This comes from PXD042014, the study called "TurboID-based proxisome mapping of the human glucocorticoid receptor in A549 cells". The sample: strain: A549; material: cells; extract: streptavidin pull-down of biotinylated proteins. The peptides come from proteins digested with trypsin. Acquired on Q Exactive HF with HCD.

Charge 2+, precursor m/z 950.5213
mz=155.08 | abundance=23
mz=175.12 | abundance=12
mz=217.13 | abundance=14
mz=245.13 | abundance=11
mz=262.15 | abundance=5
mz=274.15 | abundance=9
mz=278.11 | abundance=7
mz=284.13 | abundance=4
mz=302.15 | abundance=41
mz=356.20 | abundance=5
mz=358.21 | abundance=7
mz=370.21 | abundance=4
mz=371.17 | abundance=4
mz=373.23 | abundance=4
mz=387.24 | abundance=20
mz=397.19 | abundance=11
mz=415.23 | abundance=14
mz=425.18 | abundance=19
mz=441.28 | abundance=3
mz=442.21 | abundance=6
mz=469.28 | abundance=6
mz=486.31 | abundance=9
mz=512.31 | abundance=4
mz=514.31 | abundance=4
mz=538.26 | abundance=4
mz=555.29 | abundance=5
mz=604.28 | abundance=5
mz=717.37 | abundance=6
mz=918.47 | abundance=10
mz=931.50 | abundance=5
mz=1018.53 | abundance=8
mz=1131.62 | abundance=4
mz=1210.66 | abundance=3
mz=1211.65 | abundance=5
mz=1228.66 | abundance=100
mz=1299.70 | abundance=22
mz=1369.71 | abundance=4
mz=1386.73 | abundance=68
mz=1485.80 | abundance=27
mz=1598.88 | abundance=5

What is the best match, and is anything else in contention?
GPFLVSAPLSTIINWER
Reliability: 99%
Other possibilities: none found

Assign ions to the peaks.
155.08: b2+
175.12: y1+
217.13: internal PF-CO
245.13: internal PF
274.15: a3+
302.15: b3+
358.21: internal PFL
387.24: a4+
415.23: b4+
512.31: internal PLSTI
514.31: b5+
604.28: y4+
717.37: y5+
931.50: y7+
1018.53: y8+
1131.62: y9+
1210.66: y10-H2O+
1211.65: y10-NH3+
1228.66: y10+
1299.70: y11+
1369.71: y12-NH3+
1386.73: y12+
1485.80: y13+
1598.88: y14+

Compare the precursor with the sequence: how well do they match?
Theoretical m/z = 950.5200, thus error = +1.4 ppm.